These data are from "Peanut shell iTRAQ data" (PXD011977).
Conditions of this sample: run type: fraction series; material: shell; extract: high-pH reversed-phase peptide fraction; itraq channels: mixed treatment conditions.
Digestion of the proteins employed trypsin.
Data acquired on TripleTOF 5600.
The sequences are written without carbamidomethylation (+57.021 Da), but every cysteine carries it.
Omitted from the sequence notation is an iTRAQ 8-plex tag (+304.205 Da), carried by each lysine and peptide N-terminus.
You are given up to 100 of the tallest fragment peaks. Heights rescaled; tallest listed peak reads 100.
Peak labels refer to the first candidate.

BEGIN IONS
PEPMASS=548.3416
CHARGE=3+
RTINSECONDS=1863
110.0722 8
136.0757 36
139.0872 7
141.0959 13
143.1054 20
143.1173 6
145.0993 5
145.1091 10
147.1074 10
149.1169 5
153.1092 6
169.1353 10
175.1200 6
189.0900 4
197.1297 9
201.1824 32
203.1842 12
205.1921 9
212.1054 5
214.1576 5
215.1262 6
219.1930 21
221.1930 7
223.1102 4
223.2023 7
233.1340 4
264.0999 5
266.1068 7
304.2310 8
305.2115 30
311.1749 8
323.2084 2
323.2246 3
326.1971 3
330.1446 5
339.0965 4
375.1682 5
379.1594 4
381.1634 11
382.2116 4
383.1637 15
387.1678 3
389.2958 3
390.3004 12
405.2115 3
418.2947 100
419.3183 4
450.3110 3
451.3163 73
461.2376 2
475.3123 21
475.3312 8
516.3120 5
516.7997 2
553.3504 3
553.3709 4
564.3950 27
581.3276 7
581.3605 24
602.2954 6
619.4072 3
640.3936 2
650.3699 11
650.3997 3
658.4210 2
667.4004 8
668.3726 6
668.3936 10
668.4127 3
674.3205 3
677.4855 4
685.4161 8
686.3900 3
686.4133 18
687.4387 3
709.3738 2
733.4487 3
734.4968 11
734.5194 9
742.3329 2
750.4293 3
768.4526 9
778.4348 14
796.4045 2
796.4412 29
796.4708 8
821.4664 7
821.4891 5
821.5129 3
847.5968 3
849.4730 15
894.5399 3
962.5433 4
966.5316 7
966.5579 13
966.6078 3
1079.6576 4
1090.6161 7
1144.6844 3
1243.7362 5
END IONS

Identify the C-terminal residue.
Lysine (K)

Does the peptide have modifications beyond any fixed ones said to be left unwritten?
No, none.

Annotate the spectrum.
418.2947 = b1, 451.3163 = y1, 136.0757 = Y immonium, 305.2115 = cleaved tag, 796.4412 = b4, 564.3950 = y2, 581.3605 = b2, 778.4348 = b4-H2O, 966.5579 = b6, 390.3004 = a1, 734.4968 = y4, 650.3699 = b3-H2O, 668.3936 = b3, 768.4526 = a4, 677.4855 = y3, 379.1594 = int. YSQ, 553.3709 = a2, 1079.6576 = b7, 847.5968 = y5, 640.3936 = a3

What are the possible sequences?
- IYSQIGLIK - very high

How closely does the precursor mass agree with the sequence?
The calculated value is m/z 548.3499, and the resulting error is -15.2 ppm.

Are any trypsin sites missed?
The peptide contains none.

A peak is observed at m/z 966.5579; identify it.
Identity of m/z 966.5579: b6 - the first 6 residues (IYSQIG), charge 1+.